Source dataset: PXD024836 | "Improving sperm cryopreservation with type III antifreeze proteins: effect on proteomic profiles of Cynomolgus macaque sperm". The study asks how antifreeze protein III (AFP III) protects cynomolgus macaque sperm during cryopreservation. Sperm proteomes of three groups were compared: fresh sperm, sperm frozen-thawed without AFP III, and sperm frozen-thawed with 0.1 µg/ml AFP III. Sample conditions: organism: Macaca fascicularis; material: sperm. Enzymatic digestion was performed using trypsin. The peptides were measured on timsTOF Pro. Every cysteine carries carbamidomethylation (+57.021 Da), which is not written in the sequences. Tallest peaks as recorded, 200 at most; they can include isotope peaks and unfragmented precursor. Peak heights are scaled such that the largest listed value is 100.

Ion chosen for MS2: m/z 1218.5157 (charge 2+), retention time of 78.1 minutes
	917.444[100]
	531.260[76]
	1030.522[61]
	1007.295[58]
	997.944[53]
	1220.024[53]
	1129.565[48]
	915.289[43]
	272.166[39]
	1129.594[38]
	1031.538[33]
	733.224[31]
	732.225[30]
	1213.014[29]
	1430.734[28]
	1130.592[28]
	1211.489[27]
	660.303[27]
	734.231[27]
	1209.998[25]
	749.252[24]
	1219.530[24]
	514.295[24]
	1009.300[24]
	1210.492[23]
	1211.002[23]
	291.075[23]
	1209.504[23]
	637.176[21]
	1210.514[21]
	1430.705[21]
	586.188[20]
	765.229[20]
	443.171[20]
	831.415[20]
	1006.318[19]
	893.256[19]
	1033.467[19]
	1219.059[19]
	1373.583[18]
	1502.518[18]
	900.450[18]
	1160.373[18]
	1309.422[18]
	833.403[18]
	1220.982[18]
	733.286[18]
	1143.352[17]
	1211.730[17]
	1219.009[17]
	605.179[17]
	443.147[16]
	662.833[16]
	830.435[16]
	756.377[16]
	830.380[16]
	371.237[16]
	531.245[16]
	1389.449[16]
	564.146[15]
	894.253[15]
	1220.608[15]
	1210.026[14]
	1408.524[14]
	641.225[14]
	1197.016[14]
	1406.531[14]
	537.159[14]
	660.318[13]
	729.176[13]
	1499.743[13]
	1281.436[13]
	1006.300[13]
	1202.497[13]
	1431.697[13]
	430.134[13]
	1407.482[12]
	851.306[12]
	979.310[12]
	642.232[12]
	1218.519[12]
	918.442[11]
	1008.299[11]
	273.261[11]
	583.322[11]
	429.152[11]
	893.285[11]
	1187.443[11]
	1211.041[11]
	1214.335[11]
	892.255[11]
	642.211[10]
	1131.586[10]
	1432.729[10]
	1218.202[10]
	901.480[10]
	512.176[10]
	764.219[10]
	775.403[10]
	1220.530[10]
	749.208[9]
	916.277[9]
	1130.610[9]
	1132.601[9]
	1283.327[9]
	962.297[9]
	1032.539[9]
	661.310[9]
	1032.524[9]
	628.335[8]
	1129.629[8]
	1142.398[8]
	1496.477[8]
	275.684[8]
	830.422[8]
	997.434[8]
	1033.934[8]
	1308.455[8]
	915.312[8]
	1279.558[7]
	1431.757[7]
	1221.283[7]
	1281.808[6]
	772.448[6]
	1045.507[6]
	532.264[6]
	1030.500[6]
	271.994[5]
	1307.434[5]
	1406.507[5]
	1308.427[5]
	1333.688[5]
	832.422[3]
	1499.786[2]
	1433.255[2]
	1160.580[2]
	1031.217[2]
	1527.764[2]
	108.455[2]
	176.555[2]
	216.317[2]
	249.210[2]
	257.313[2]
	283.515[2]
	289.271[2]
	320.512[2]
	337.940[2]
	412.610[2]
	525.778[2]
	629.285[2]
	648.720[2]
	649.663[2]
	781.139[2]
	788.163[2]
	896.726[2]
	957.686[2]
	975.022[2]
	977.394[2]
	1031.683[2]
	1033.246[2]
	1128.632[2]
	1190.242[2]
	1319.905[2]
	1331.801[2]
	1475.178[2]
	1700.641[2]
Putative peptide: unidentified